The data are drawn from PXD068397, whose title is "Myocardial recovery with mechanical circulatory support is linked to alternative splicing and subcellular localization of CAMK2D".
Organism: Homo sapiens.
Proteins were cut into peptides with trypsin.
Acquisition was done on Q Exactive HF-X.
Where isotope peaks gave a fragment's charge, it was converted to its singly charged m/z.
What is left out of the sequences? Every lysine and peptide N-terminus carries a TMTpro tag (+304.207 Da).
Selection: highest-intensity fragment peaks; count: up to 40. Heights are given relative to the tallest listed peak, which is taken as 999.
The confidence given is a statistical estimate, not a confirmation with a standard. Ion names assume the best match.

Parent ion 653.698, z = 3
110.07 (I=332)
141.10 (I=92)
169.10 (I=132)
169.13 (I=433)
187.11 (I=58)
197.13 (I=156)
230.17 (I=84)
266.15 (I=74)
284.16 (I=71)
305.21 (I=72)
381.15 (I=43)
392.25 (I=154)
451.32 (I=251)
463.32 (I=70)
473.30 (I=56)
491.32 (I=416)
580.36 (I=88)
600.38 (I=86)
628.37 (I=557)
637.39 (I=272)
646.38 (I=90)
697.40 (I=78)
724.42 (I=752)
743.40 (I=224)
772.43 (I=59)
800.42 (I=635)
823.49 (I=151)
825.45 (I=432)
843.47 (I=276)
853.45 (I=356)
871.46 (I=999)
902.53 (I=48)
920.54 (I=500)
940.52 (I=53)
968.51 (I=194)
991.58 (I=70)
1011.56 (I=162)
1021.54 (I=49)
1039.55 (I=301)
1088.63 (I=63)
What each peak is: 110.07 (imm H); 141.10 (int(AP-28)); 169.10 (int(AP)); 169.13 (int(PV-28)); 187.11 (int(VS)); 197.13 (int(PV)); 266.15 (int(PAP)); 284.16 (int(PVS)); 305.21 (tag ion); 381.15 (int(HN[Deamidated]GA)); 392.25 (b1); 451.32 (y1); 463.32 (a2); 473.30 (b2-18); 491.32 (b2); 580.36 (y2); 600.38 (a3); 628.37 (b3); 637.39 (y3); 724.42 (y4); 743.40 (b4); 772.43 (a5); 800.42 (b5); 823.49 (y5); 843.47 (a6); 853.45 (b6-18); 871.46 (b6); 902.53 (y6-18); 920.54 (y6); 940.52 (a7); 968.51 (b7); 991.58 (y7); 1011.56 (a8); 1021.54 (b8-18); 1039.55 (b8); 1088.63 (y8)
Putative IDs:
* SVHN[Deamidated]GAPAPVSGEK 99%
PTMs: deamidation on N4
Theoretical neutral mass: 1958.0718 Da
Cleavages seen: 13 of 13
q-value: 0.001
Protein: Collagen alpha-3(VI) chain (COL6A3, P12111)
Taxon: Homo sapiens
Precursor neutral mass: 1958.072 Da
Residues the ladder does not order: none